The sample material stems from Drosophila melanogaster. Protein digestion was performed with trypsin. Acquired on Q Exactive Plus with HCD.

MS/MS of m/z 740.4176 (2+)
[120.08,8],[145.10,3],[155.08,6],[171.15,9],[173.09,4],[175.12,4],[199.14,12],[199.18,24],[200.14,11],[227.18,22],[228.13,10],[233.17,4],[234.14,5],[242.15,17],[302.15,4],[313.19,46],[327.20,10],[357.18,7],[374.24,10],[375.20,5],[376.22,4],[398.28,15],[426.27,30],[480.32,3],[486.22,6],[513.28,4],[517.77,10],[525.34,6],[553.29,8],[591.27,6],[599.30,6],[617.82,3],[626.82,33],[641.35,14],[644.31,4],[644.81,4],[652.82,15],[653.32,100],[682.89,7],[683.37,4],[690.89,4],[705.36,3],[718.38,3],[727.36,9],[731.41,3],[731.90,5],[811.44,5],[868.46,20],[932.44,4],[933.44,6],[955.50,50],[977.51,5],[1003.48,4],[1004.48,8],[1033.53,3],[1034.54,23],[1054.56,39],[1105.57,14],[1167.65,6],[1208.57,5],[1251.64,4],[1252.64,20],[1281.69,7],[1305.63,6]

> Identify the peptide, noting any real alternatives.
- VVNIVSGALNHAASK	99%

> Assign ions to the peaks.
171.15 = a2; 199.14 = b2; 234.14 = y2; 242.15 = int(GAL); 313.19 = b3; 327.20 = int(VNI); 376.22 = y4; 398.28 = a4; 426.27 = b4; 513.28 = y5; 525.34 = b5; 641.35 = y13++; 690.89 = y14++; 731.41 = p-H2O++; 731.90 = p-NH3++; 811.44 = y8; 868.46 = y9; 955.50 = y10; 1054.56 = y11; 1167.65 = y12; 1281.69 = y13

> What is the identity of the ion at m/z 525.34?
The peak at m/z 525.34 is b5: the first 5 residues (VVNIV), charge 1+.

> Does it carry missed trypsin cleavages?
Zero.

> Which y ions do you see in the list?
y2, y4, y5, y8, y9, y10, y11, y12, y13 and y14.